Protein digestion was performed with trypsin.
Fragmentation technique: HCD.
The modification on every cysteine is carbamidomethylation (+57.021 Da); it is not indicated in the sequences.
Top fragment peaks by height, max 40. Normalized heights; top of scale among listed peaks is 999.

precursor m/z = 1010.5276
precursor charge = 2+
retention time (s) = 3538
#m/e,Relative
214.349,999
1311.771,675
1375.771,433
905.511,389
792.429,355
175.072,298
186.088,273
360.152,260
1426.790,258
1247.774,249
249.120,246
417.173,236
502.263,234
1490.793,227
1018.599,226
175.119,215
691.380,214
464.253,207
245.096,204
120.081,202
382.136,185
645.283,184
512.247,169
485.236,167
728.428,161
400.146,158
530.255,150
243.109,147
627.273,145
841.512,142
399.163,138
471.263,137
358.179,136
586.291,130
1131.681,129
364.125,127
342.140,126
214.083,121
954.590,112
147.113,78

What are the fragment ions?
147.113	y1
175.072	b2
186.088	int GQ
214.083	b3-H2O
243.109	int GQG
245.096	int PM[+15.9949]
342.140	b4-H2O
358.179	int PM[+15.9949]L
360.152	b4
399.163	b5-H2O
400.146	b5-NH3
417.173	b5
464.253	y4
471.263	int PM[+15.9949]LL
502.263	a6
512.247	b6-H2O
530.255	b6
627.273	b7-H2O
645.283	b7
691.380	y6
728.428	y7-CH4SO
792.429	y7
841.512	y8-CH4SO
905.511	y8
1018.599	y9
1131.681	y10
1311.771	y12-CH4SO
1375.771	y12
1426.790	y13-CH4SO
1490.793	y13

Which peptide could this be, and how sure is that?
1) SSGQGIDPM[+15.9949]LLLTNLGM[+15.9949]IK 99%

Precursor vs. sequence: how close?
+1.3 ppm, based on a calculated m/z of 1010.5263.

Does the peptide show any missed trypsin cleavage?
Zero.